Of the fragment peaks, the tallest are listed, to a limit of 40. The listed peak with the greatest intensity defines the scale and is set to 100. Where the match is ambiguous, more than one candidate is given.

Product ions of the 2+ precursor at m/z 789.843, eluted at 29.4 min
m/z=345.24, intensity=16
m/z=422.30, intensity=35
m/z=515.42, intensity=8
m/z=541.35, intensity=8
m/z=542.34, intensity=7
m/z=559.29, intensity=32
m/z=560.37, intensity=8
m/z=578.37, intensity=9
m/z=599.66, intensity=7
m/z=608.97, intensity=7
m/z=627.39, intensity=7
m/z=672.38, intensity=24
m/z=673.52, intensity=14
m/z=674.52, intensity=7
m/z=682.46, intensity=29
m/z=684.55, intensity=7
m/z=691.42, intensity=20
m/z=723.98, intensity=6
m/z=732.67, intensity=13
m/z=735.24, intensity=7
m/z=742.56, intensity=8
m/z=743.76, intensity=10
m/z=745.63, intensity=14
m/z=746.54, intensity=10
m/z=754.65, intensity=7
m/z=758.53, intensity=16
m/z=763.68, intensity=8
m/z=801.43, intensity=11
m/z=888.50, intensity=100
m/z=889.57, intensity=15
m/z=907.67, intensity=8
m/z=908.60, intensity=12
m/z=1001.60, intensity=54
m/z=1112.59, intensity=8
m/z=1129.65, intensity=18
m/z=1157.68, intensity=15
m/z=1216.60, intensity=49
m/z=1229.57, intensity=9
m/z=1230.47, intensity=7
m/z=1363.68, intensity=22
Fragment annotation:
- b3-H2O, 345.24
- y3, 422.30
- y4-H2O, 541.35
- y4, 559.29
- b5, 578.37
- y10++, 608.97
- y5, 672.38
- y5 iso1, 673.52
- y11++, 682.46
- b6, 691.42
- y12-H2O++, 723.98
- y6, 801.43
- y7, 888.50
- y7 iso1, 889.57
- y8, 1001.60
- y9-NH3, 1112.59
- y9, 1129.65
- b10, 1157.68
- y10, 1216.60
- y11, 1363.68
First choice: [Carbamidomethyl]-GTFSQLSELHC[Carbamidomethyl]DK [80%]

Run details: Taxon: Homo sapiens. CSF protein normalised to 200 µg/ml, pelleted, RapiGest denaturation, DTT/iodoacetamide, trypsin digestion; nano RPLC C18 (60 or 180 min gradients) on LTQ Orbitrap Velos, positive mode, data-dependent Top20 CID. Sample details: material: cerebrospinal fluid; clinical group: pneumococcal meningitis; time: hospital admission, before antibiotics. Protease used: trypsin. Dissociation method: CID. MS2 resolution: low (0.5 m/z tolerance).